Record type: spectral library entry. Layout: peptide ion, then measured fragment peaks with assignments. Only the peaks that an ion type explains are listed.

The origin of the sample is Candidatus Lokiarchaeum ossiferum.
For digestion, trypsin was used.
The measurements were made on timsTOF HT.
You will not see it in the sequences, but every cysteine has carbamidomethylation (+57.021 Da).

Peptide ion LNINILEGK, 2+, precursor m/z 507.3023
    228.131,39 = b_2
    333.177,30 = y_3
    438.234,16 = b_4-NH3
    442.246,12 = y_8-NH3 2+
    446.263,49 = y_4
    455.258,9 = b_4
    559.345,15 = y_5
    568.353,9 = b_5
    673.387,85 = y_6
    786.471,100 = y_7
    900.512,57 = y_8
Estimated probability: 0.99

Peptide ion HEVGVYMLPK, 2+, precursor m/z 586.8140
    244.163,47 = y_2
    267.107,28 = b_2
    357.249,36 = y_3
    423.197,20 = b_4
    667.332,11 = b_6-H2O
    685.326,37 = b_6
    816.377,91 = b_7
    901.460,23 = a_8
    906.513,33 = y_8
    929.454,100 = b_8
Estimated probability: 0.95

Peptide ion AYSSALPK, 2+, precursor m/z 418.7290
    207.112,3 = a_2
    226.155,1 = y_2-H2O
    235.105,2 = b_2
    244.163,28 = y_2
    357.243,5 = y_3
    374.212,1 = y_7-H2O 2+
    383.209,3 = y_7 2+
    391.160,3 = b_4-H2O
    409.175,1 = b_4
    409.722,1 = p-H2O 2+
    428.279,2 = y_4
    515.319,14 = y_5
    584.339,4 = y_6-H2O
    602.352,100 = y_6
    747.407,2 = y_7-H2O
    765.419,14 = y_7
Estimated probability: 0.99